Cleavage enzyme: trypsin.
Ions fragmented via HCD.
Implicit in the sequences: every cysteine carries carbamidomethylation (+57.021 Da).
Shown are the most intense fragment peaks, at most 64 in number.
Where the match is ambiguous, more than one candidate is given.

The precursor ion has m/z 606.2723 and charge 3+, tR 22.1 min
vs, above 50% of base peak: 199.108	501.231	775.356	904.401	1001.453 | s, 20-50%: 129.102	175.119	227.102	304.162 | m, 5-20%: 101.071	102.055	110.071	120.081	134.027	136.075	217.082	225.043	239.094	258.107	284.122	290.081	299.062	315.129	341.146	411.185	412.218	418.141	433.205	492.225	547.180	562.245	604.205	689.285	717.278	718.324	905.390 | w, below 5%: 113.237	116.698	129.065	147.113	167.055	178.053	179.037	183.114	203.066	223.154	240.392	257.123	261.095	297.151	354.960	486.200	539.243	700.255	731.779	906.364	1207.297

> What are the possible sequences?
{"CQ[Deamidated]QEGLVPEGGVEEER": 0.98}

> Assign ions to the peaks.
101.071 (imm(Q)), 102.055 (imm(E)), 175.119 (y1), 199.108 (internal PE-CO), 227.102 (internal PE), 258.107 (internal Q[Deamidated]Q), 284.122 (internal PEG), 290.081 (b2), 304.162 (y2), 315.129 (internal QEG), 341.146 (internal PEGG), 418.141 (b3), 433.205 (y3), 492.225 (y9-H2O++), 501.231 (y9++), 547.180 (b4), 562.245 (y4), 604.205 (b5), 700.255 (b6-NH3), 717.278 (b6), 775.356 (y7), 904.401 (y8), 1001.453 (y9)